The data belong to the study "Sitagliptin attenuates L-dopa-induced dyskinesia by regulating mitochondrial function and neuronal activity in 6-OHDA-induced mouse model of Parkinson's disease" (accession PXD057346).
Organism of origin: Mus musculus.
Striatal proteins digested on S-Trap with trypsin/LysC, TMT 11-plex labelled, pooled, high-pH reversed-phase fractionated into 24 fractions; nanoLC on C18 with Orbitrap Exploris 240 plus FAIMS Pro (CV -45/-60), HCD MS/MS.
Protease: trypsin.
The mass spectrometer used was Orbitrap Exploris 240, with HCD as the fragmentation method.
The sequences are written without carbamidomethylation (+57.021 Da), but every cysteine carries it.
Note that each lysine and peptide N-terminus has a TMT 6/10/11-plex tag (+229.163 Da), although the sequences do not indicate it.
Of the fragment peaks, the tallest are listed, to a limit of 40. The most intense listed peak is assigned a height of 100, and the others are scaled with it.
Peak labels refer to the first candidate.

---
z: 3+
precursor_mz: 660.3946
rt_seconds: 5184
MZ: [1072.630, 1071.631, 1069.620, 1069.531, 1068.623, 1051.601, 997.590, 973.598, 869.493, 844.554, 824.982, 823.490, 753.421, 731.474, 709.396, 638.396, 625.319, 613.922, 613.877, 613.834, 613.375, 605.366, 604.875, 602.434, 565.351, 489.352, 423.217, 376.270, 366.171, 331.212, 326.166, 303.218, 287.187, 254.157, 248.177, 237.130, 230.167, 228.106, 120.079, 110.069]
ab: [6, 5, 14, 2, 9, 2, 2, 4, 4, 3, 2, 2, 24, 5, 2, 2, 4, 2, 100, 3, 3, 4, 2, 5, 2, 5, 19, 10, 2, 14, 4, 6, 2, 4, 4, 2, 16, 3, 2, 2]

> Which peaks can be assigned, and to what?
ion	m/z
y1	376.270
y2	489.352
y3	602.434
y4	731.474
y5	844.554
y6	973.598
y7^2	565.351
y8^2	613.877
y12^2	824.982
b1	331.212
b4	638.396
b5	753.421
y8-H2O^2	604.875
y8-NH3^2	605.366
a1	303.218
internal PR	254.157
internal PLD	326.166
internal PPLD	423.217
internal PRELE	625.319
tag ion	230.167

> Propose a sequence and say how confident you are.
#1 TPPLDPRELEILK (high, 99%)

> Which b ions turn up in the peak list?
b1, b4 and b5.

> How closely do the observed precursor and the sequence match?
Using the theoretical m/z of 660.4029, one obtains an error of -12.6 ppm.

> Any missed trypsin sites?
1 altogether: after R7.